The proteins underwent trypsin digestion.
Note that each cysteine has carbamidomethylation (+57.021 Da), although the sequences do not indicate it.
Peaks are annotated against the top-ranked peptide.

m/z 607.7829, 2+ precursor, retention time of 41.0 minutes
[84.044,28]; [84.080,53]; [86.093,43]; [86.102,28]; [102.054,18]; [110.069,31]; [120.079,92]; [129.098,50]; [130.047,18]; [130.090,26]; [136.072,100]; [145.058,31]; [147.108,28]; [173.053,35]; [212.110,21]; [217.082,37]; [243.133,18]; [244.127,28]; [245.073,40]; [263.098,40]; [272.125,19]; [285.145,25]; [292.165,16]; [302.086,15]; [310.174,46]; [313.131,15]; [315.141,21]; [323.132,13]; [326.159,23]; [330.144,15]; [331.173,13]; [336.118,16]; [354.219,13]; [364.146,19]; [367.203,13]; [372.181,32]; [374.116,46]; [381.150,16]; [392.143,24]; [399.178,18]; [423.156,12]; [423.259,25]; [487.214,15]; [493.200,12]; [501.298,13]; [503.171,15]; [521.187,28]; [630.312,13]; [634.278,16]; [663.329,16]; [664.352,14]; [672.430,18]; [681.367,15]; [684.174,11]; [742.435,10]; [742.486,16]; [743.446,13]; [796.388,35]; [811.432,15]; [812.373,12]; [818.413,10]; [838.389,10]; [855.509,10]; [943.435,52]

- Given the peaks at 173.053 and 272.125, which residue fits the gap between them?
  The gap comes to 99.072. The residue that fits is valine (V), residue mass 99.068.

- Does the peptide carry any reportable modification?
  No modifications to list.

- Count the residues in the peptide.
  It contains 10 residues.

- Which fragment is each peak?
  147.108  y1
310.174  y2
423.259  y3
681.367  y5
796.388  y6
943.435  y7
173.053  b2
272.125  b3
130.090  y1-17
292.165  y2-18
663.329  y5-18
145.058  a2
244.127  a3
374.116  DEE internal
392.143  FDE internal
521.187  FDEE internal
84.044  immonium E-18
84.080  immonium K-17
102.054  immonium E
120.079  immonium F

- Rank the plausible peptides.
  DGVFDEELYK, 0.99

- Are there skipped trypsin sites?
  No missed sites.